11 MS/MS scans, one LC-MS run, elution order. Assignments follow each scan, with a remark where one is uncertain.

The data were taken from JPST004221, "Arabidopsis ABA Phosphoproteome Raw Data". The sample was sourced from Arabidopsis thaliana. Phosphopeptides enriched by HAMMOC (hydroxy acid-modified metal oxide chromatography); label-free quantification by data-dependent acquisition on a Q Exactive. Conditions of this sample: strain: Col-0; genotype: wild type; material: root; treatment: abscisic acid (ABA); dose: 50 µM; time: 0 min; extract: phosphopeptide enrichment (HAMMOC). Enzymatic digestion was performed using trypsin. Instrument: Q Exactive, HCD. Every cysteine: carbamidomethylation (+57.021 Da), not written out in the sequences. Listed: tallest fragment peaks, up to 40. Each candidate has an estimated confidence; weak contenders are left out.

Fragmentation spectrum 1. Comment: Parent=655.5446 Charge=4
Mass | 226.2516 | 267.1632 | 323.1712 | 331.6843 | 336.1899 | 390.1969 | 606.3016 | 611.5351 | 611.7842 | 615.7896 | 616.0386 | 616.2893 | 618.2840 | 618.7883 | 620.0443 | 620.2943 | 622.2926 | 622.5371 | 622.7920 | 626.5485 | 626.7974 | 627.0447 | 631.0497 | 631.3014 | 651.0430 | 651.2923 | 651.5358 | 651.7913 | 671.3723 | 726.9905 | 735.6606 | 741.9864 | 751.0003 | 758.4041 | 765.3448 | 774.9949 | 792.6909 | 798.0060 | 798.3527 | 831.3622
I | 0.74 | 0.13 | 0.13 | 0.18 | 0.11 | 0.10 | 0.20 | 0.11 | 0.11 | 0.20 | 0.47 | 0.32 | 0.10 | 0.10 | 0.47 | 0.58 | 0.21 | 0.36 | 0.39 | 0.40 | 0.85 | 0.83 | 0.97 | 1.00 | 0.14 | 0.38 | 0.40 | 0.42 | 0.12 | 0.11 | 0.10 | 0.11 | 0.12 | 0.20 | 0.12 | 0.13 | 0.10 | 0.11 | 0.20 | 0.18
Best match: KVAPHETEDNNTS(ph)DKDSPIANEK
Confidence in the match: weak
Alternative assignments: KVAPHETEDNNT(ph)SDKDSPIANEK, very weak; KVAPHETEDNNTSDKDS(ph)PIANEK, very weak; KVAPHET(ph)EDNNTSDKDSPIANEK, very weak
Peak labels, assuming the first: 267.1632 b5^2, 323.1712 b6-NH3^2, 331.6843 b6^2, 336.1899 y6^2, 390.1969 y3, 618.2840 b11^2, 618.7883 b11^2 M+1, 631.0497 p-H3PO4^4, 631.3014 p-H3PO4^4 M+1, 651.0430 p-H2O^4, 651.2923 p-NH3^4, 671.3723 y6, 758.4041 y7, 798.0060 y21^3

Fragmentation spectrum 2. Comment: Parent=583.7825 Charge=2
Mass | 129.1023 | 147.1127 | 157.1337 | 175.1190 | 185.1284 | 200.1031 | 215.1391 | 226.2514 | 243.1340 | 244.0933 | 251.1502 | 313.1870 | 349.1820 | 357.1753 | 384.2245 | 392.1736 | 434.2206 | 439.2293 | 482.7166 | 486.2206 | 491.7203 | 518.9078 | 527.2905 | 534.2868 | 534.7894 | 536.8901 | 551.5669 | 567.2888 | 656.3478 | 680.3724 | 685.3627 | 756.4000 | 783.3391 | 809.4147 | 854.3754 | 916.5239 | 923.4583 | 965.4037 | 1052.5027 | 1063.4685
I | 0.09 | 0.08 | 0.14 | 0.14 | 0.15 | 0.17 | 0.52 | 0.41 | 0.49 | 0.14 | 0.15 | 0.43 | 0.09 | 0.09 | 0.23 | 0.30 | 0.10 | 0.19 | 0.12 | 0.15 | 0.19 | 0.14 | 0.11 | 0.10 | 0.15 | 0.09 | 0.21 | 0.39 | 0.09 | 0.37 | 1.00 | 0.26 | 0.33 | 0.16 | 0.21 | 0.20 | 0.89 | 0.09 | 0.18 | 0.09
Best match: LAQAPS(ph)GISSR
Confidence in the match: strong
Peak labels: 157.1337 a2, 175.1190 y1, 185.1284 b2, 200.1031 internal AQ, 313.1870 b3, 349.1820 y3, 384.2245 b4, 392.1736 y7^2, 482.7166 y9-H2O^2, 491.7203 y9^2, 534.7894 p-H3PO4^2, 685.3627 y7-H3PO4, 756.4000 y8-H3PO4, 783.3391 y7, 854.3754 y8, 965.4037 y9-NH3

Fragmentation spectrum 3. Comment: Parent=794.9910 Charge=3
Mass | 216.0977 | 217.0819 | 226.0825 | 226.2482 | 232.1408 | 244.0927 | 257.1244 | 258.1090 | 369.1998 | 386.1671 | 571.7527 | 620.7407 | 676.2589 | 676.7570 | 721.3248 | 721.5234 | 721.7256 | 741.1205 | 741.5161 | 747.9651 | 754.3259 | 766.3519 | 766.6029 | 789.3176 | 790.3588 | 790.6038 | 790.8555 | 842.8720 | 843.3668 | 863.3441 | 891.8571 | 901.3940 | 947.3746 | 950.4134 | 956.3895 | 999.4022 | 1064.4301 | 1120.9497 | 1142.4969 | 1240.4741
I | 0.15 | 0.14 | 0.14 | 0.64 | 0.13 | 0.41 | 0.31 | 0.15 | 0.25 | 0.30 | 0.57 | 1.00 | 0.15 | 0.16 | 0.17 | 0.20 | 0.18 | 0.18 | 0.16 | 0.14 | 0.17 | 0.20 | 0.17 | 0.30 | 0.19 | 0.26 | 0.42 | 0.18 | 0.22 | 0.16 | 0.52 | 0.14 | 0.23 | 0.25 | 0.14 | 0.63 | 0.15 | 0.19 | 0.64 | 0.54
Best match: AANESQGDLQEPGSFSNS(ph)DHGR
Confidence in the match: weak
Alternative assignments: AANESQGDLQEPGSFS(ph)NSDHGR, very weak
Peak labels, assuming the first: 216.0977 internal SQ, 217.0819 internal ES, 226.0825 internal NE-H2O, 232.1408 y2, 244.0927 internal NE, 257.1244 b3, 258.1090 internal QE, 369.1998 y3, 386.1671 b4, 571.7527 y11-H3PO4^2, 620.7407 y11^2, 676.2589 y12-H2O^2, 676.7570 y12-H2O^2 M+1, 754.3259 y7-H3PO4, 789.3176 p-NH3^3, 842.8720 y16-H3PO4^2, 843.3668 y16-H3PO4^2 M+1, 863.3441 y15^2, 891.8571 y16^2, 901.3940 y8-H3PO4, 947.3746 y17-NH3^2, 950.4134 y18-H3PO4^2, 999.4022 y18^2, 1120.9497 y20^2, 1142.4969 y11-H3PO4, 1240.4741 y11

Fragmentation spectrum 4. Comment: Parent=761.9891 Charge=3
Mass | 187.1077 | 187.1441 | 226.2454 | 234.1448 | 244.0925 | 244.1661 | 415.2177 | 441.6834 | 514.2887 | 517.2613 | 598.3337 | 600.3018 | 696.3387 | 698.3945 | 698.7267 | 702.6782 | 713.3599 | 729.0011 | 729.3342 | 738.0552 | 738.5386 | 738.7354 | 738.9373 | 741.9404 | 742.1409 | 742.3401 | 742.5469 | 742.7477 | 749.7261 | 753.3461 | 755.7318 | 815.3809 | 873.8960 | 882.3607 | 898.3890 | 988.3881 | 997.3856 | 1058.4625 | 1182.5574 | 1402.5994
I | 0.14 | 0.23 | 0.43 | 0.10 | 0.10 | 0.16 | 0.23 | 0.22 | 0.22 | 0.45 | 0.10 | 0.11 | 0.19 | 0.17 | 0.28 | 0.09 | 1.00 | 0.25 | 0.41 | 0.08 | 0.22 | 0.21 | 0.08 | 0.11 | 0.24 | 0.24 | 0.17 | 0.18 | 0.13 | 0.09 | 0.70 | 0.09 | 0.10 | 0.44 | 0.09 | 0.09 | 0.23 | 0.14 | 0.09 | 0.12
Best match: VSIDPSSENETQDPST(ph)PGESK
Confidence in the match: moderate
Alternative assignments: VSIDPSSENETQDPS(ph)TPGESK, very weak
Peak labels, assuming the first: 187.1077 b2, 234.1448 y2, 415.2177 b4, 441.6834 y8^2, 517.2613 y5, 600.3018 y6-H3PO4, 729.3342 p-H3PO4^3, 815.3809 b8, 882.3607 y8, 997.3856 y9, 1058.4625 b10, 1402.5994 b13

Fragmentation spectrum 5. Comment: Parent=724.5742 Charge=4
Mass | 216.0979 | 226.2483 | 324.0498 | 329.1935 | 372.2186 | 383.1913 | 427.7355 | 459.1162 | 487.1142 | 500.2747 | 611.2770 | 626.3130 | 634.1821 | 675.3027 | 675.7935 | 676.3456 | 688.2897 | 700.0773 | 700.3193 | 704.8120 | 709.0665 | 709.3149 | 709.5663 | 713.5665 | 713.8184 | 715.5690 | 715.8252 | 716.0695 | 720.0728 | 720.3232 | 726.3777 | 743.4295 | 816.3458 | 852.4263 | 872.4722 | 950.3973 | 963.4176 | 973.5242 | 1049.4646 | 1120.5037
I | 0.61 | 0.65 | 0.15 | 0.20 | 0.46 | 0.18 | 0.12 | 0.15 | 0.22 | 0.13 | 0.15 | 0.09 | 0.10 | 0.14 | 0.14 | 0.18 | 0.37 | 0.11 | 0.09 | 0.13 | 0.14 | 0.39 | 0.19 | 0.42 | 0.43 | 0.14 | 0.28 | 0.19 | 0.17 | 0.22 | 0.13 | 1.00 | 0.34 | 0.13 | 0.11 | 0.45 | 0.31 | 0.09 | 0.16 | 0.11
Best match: DILAS(ph)DEDNILVS(ph)VETAM(ox)GTICKPK
Confidence in the match: very weak
Alternative assignments: DILASDEDNILVS(ph)VETAM(ox)GT(ph)ICKPK, very weak; DILASDEDNILVS(ph)VET(ph)AM(ox)GTICKPK, very weak; DILAS(ph)DEDNILVSVET(ph)AM(ox)GTICKPK, very weak
Peak labels, assuming the first: 626.3130 y11^2, 700.0773 p-H3PO4^4, 720.0728 p-H2O^4, 720.3232 p-NH3^4

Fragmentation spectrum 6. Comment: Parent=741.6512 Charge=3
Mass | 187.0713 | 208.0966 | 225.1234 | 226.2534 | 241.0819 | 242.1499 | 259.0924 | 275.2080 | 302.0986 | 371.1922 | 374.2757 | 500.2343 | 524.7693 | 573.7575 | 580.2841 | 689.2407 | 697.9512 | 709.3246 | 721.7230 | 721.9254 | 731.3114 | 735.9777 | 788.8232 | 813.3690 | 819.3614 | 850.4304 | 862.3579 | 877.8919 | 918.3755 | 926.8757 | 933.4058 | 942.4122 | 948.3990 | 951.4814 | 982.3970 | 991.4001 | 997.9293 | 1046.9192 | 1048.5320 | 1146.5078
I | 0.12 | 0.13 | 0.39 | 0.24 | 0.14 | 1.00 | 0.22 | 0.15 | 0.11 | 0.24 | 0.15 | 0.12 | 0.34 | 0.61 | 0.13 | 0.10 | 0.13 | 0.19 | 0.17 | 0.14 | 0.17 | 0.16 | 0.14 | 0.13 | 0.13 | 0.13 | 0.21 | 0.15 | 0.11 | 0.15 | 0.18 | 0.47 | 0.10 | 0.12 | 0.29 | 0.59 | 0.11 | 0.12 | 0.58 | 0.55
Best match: LQEEFDGEEPTES(ph)YDVKK
Confidence in the match: strong
Peak labels: 187.0713 internal GE, 225.1234 b2-NH3, 241.0819 internal EE-H2O, 242.1499 b2, 259.0924 internal EE, 275.2080 y2, 302.0986 internal DGE, 371.1922 b3, 374.2757 y3, 500.2343 b4, 524.7693 y9-H3PO4^2, 573.7575 y9^2, 731.3114 y12^2, 735.9777 p-NH3^3, 788.8232 y13^2, 813.3690 y14-H3PO4^2, 850.4304 y7-H3PO4, 862.3579 y14^2, 877.8919 y15-H3PO4^2, 926.8757 y15^2, 942.4122 y16-H3PO4^2, 948.3990 b8, 951.4814 y8-H3PO4, 982.3970 y16-H2O^2, 991.4001 y16^2, 1046.9192 y17-NH3^2, 1048.5320 y9-H3PO4, 1146.5078 y9

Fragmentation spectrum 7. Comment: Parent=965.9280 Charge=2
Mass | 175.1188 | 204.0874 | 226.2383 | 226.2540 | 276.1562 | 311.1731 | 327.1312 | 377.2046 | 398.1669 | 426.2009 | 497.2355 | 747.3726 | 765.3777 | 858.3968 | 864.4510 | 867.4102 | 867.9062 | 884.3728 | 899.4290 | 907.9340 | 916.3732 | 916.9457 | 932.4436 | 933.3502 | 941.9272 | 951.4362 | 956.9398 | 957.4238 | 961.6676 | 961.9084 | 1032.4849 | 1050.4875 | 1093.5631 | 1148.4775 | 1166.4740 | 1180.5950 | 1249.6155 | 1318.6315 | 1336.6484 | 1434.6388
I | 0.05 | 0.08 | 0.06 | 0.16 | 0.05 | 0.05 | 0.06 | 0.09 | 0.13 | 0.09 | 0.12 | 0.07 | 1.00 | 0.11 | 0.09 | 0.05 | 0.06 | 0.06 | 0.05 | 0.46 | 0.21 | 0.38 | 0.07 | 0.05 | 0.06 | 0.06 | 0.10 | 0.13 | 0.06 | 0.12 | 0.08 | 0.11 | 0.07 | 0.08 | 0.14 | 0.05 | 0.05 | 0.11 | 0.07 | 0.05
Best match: VPNDASS(ph)SGATVPSGFTEK
Confidence in the match: moderate
Alternative assignments: VPNDAS(ph)SSGATVPSGFTEK, very weak; VPNDASSS(ph)GATVPSGFTEK, very weak
Peak labels, assuming the first: 276.1562 y2, 311.1731 b3, 327.1312 internal PND, 377.2046 y3, 398.1669 internal PNDA, 426.2009 b4, 497.2355 b5, 747.3726 y7-H2O, 765.3777 y7, 864.4510 y8, 867.4102 y18-H3PO4^2, 867.9062 y18-H3PO4^2 M+1, 916.3732 y18^2, 916.9457 p-H3PO4^2, 957.4238 p-NH3^2, 1093.5631 y11, 1148.4775 b12-H2O, 1166.4740 b12, 1180.5950 y12, 1249.6155 y13-H3PO4, 1336.6484 y14-H3PO4, 1434.6388 y14

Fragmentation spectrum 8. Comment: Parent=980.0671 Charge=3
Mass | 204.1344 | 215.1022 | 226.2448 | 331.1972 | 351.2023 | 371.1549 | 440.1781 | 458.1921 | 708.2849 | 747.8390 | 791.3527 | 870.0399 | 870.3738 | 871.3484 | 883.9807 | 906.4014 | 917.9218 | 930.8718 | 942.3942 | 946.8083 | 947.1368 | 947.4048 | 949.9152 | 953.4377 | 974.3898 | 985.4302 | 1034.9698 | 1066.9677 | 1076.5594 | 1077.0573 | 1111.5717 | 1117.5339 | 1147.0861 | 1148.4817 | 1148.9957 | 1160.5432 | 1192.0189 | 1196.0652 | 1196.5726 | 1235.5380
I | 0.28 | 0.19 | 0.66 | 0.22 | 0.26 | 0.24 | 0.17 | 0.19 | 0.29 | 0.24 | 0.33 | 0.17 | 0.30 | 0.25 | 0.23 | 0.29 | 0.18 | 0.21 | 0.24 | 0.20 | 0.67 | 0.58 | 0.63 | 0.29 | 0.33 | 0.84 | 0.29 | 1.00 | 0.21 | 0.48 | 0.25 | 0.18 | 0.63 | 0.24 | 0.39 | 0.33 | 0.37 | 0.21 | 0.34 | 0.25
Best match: VDS(ph)SSSYYASTESPHSADM(ox)QM(ox)TLFGK
Confidence in the match: weak
Alternative assignments: VDSS(ph)SSYYASTESPHSADM(ox)QM(ox)TLFGK, very weak; VDSSS(ph)SYYASTESPHSADM(ox)QM(ox)TLFGK, very weak
Peak labels, assuming the first: 204.1344 y2, 215.1022 b2, 351.2023 y3, 371.1549 b4-H3PO4, 458.1921 b5-H3PO4, 708.2849 b7-H3PO4, 747.8390 y13^2, 791.3527 y14^2, 871.3484 b8-H3PO4, 906.4014 y16^2, 917.9218 y17-CH4SO^2, 947.4048 p-H3PO4^3, 949.9152 y17^2, 953.4377 y18-CH4SO^2, 974.3898 p-NH3^3, 985.4302 y18^2, 1034.9698 y19-CH4SO^2, 1066.9677 y19^2, 1192.0189 y21^2, 1235.5380 y22^2

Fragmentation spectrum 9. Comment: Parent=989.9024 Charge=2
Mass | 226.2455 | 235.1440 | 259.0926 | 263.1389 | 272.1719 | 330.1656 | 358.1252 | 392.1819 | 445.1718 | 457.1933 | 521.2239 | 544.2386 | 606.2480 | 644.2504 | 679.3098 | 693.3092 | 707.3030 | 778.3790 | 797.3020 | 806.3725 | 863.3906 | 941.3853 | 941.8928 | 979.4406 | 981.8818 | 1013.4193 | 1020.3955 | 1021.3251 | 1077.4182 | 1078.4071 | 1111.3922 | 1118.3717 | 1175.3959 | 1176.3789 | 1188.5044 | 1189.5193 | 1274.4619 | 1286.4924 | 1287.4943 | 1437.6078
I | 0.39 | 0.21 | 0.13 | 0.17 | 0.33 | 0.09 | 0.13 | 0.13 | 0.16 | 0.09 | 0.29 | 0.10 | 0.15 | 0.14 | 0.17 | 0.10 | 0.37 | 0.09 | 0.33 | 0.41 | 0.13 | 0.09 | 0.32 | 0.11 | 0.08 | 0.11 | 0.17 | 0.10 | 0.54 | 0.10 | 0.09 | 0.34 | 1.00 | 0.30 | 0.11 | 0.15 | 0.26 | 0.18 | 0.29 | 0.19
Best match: LDTSFEPDS(ph)PCM(ox)GALSR
Confidence in the match: very weak
Alternative assignments: LDTSFEPDSPCM(ox)GALS(ph)R, very weak
Peak labels, assuming the first: 330.1656 b3, 693.3092 b6, 1188.5044 y11-H3PO4, 1286.4924 y11

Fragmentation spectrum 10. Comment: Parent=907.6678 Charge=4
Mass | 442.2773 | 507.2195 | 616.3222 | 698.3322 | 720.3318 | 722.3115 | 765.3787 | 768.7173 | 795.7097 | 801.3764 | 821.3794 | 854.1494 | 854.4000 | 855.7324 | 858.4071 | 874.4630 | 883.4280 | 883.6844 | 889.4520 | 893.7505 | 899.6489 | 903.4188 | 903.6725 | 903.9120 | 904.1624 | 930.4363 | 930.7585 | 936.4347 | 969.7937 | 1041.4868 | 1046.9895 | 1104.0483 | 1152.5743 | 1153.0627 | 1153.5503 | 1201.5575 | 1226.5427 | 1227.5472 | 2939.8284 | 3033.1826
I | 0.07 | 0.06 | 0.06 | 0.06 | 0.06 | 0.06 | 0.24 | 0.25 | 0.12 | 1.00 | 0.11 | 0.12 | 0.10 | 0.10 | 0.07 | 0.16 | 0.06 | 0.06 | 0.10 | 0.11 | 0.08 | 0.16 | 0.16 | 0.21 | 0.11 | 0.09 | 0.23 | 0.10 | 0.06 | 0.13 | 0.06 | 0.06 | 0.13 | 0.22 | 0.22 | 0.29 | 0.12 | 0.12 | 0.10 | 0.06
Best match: SQSGFSQVQNYPPDSDNSRPPGFETAS(ph)PKPGIR
Confidence in the match: moderate
Peak labels: 442.2773 y4, 507.2195 b5, 698.3322 y19^3, 722.3115 b7, 801.3764 y22^3, 821.3794 b8, 855.7324 y23^3, 893.7505 y24^3, 903.4188 p-NH3^4, 903.6725 p-NH3^4 M+1, 936.4347 y25^3, 1046.9895 y19^2, 1104.0483 y21-H3PO4^2, 1152.5743 y22-H3PO4^2, 1201.5575 y22^2, 1226.5427 b11, 1227.5472 b11 M+1

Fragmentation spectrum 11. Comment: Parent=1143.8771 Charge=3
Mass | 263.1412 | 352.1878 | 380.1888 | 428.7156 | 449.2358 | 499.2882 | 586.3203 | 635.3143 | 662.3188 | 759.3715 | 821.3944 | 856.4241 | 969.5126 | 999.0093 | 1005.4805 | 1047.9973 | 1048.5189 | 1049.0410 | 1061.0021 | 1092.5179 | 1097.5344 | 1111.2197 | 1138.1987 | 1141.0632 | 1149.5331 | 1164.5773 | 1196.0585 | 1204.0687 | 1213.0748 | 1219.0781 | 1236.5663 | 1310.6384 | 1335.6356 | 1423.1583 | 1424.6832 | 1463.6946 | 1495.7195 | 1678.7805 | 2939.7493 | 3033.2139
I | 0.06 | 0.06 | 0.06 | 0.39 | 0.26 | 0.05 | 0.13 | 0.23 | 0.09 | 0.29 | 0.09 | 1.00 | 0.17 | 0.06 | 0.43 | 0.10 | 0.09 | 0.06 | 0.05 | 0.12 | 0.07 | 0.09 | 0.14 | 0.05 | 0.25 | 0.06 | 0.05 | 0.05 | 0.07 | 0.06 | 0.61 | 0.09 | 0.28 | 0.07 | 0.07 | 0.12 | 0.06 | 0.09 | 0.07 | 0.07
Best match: GKLEASPS(ph)FSLLNAQQSQQVSGSPSWWSQSK
Confidence in the match: weak
Alternative assignments: GKLEASPSFS(ph)LLNAQQSQQVSGSPSWWSQSK, weak
Peak labels, assuming the first: 449.2358 y4, 499.2882 b5, 586.3203 b6, 635.3143 y5, 821.3944 y6, 999.0093 b19-H3PO4^2, 1005.4805 y8, 1047.9973 b19^2, 1092.5179 y9, 1097.5344 b20^2, 1111.2197 p-H3PO4^3, 1138.1987 p-NH3^3, 1149.5331 y10, 1164.5773 y21-H2O^2, 1204.0687 b23-H2O^2, 1213.0748 b23^2, 1236.5663 y11, 1310.6384 b12, 1335.6356 y12, 1424.6832 b13, 1463.6946 y13, 1495.7195 b14, 1678.7805 y15